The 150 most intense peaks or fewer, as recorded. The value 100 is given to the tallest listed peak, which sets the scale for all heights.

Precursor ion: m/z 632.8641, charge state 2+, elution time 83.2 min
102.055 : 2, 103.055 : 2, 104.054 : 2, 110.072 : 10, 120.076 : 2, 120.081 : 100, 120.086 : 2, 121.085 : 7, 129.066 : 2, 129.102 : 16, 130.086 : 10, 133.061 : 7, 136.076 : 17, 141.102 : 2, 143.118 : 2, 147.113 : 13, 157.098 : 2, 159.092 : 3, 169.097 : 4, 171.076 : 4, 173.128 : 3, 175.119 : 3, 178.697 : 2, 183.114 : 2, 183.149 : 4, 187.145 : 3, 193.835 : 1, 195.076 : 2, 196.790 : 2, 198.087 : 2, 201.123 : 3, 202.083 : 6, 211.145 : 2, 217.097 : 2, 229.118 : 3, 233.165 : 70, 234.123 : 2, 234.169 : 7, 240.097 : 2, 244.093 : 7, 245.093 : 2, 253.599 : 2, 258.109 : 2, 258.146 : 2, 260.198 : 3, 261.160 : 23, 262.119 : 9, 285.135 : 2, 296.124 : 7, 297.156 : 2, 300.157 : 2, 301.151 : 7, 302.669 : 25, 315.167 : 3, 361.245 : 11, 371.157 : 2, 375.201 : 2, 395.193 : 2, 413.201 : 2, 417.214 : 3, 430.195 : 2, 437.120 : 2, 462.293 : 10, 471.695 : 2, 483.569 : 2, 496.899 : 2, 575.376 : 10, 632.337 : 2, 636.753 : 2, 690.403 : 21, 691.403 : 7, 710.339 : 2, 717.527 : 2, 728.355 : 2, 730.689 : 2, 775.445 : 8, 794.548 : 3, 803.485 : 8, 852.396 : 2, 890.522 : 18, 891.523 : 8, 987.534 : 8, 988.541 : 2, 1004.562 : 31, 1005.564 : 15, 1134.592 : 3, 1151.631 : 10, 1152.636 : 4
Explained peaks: 120.081 = imm F, 121.085 = imm F M+1, 129.102 = y1-H2O+, 130.086 = y1-NH3+, 147.113 = y1+, 173.128 = SI-CO internal, 183.114 = SI-H2O internal, 201.123 = SI internal, 202.083 = NS internal, 229.118 = ID internal, 233.165 = a2+, 234.123 = FN-CO internal, 234.169 = a2+ M+1, 260.198 = y2+, 261.160 = b2+, 262.119 = FN internal, 297.156 = NSI-H2O internal, 315.167 = NSI internal, 361.245 = y3+, 375.201 = b3+, 430.195 = NSID internal, 462.293 = y4+, 575.376 = y5+, 690.403 = y6+, 691.403 = y6+ M+1, 803.485 = y7+, 890.522 = y8+, 891.523 = y8+ M+1, 1004.562 = y9+, 1005.564 = y9+ M+1, 1151.631 = y10+, 1152.636 = y10+ M+1
What it could be:
  IFNSIDLTTLK [firm, 99%]
Mods: none
Formula: C58H97N13O18
Bond coverage: 10 of 10
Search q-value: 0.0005
Neutral mass: 1263.714 Da

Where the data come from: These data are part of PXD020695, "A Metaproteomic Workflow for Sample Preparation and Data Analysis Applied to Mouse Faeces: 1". Experimental condition: organism: mouse gut metagenome; material: faeces. The protease here was trypsin. Spectra were recorded on Q Exactive HF using HCD fragmentation.